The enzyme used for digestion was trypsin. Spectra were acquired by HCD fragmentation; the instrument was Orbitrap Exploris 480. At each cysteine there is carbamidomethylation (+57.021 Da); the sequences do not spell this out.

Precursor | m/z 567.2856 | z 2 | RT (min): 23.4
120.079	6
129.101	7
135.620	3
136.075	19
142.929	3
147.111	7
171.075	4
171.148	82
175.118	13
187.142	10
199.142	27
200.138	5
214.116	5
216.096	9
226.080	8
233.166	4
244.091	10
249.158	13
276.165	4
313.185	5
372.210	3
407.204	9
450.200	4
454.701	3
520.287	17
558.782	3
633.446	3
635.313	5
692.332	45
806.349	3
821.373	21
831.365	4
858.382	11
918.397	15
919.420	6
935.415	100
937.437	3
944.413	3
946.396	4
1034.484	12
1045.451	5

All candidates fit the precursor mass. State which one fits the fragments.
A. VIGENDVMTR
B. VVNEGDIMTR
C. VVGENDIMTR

Select B (VVNEGDIMTR). Matching the b and y ions to the spectrum gives 4 for A, 11 for B and 8 for C.

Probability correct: 99%
Peak annotations:
935.415  y8
171.148  a2
692.332  y6
199.142  b2
821.373  y7
520.287  y4
918.397  y8-NH3
175.118  y1
1034.484  y9
244.091  NE internal
407.204  y3
216.096  NE-CO internal
226.080  NE-H2O internal
635.313  y5
313.185  b3
214.116  VN internal
276.165  y2